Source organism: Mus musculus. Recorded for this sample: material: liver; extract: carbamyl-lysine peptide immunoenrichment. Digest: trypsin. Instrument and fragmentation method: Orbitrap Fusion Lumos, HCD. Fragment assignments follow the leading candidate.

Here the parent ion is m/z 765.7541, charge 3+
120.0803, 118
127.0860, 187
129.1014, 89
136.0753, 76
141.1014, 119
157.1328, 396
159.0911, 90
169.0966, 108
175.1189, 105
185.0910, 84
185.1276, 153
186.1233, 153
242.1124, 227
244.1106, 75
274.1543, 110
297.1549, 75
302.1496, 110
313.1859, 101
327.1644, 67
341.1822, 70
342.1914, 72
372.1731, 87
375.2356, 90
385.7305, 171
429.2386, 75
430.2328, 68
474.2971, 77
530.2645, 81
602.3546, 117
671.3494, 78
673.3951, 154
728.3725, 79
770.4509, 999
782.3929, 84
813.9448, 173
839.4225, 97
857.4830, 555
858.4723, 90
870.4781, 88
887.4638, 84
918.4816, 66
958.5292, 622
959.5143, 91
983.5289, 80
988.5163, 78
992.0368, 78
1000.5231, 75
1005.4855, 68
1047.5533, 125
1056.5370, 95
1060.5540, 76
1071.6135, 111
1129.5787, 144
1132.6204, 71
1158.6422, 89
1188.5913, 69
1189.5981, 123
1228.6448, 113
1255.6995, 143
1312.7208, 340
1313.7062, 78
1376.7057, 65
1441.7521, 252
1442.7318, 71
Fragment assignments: y1 175.1189, y3 375.2356, y4 474.2971, y5 602.3546, y6 673.3951, y7 770.4509, y7^2 385.7305, y8 857.4830, y8^2 429.2386, y9 958.5292, y10 1071.6135, y11 1158.6422, y12 1255.6995, y13 1312.7208, y14 1441.7521, y15^2 813.9448, y16^2 870.4781, y18^2 992.0368, b2 185.1276, b3 313.1859, b8 983.5289, y19-NH3^2 1047.5533, a2 157.1328, int PA-CO 141.1014, int PA 169.0966, int PS 185.0910, int GPS 242.1124, int PAQ 297.1549, imm W 159.0911
Call: AIQGWLK[Carbamidomethyl]EGPSLTSPAQVLSR 90%
Modifications: carbamidomethylation on K7
Precursor error: +1.0 ppm
Intensity explained: 65%
Cleavages seen: 17 of 20
Protein match: Triokinase/FMN cyclase (Tkfc, Q8VC30)
Taxon: Mus musculus
Order not fixed by the main ion series: A1-I2, G4-W5, L19-S20